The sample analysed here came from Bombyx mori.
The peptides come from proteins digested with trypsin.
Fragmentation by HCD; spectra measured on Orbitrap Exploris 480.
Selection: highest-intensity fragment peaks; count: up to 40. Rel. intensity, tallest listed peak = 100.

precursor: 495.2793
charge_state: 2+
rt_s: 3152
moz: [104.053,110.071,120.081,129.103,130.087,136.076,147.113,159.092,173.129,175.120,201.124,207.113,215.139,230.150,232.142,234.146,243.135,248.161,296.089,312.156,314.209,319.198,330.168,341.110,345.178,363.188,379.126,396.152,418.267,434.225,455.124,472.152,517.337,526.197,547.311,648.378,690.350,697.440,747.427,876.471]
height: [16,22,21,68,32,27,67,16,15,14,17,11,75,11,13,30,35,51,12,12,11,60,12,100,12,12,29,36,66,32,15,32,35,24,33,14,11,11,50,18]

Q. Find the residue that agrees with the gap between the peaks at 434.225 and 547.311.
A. Observed 113.086, residue mass 113.084, matched to leucine or isoleucine (L/I).

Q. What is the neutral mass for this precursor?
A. The expression (m/z − 1.00728) × 2 evaluates to 988.544 Da.

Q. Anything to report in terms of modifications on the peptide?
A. Negative.

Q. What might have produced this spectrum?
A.
* LESIIAESK, probability 0.99

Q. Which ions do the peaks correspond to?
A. 129.103 y1-H2O, 130.087 y1-NH3, 147.113 y1, 215.139 a2, 234.146 y2, 243.135 b2, 312.156 b3-H2O, 314.209 int SII, 330.168 b3, 345.178 y3-H2O, 363.188 y3, 434.225 y4, 547.311 y5, 747.427 y7, 876.471 y8